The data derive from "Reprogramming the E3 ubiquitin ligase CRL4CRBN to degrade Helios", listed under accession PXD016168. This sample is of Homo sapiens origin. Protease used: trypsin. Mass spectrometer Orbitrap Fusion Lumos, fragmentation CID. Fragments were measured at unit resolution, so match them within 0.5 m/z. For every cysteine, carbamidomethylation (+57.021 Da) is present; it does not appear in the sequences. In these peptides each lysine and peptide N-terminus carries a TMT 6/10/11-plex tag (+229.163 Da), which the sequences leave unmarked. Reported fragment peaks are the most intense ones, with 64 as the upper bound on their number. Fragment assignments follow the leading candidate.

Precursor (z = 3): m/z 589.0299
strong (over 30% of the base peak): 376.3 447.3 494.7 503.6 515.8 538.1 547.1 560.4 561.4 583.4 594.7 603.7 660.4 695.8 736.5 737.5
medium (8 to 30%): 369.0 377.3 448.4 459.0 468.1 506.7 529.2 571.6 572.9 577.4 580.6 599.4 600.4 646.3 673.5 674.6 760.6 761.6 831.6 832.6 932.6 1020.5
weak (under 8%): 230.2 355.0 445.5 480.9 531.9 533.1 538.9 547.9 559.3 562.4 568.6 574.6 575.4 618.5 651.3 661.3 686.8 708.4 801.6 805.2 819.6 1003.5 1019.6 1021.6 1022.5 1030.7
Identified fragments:
376.3 → y1 +K
447.3 → y2 +A
560.4 → y3 +I
673.5 → y4 +L
760.6 → y5 +S
831.6 → y6 +A
932.6 → y7 +T
515.8 → y8 2+ +P
599.4 → b3 +QIQ
736.5 → b4 +H
369.0 → b4 2+
468.1 → b6 2+ +PT
503.6 → b7 2+ +A
547.1 → b8 2+ +S
603.7 → b9 2+ +L
660.4 → b10 2+ +I
695.8 → b11 2+ +A
459.0 → b6-H2O 2+
538.1 → b8-H2O 2+
708.4 → a4
377.3 → y1 iso1
448.4 → y2 iso1
674.6 → y4 iso1
First choice: QIQHPTASLIAK
Certainty: firm, 99%
Could also be: none close
Modified residues: only the fixed ones
Formula: C74[13C]8H139N19[15N]2O21
Calculated mass: 1764.0663 Da
Precursor mass error: +0.9 ppm
Backbone bonds with an ion: 9 of 11
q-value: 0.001
Neutral mass: 1764.068 Da
Specificity: one end was not made by the enzyme
Stretches of unproven order: Q1-Q3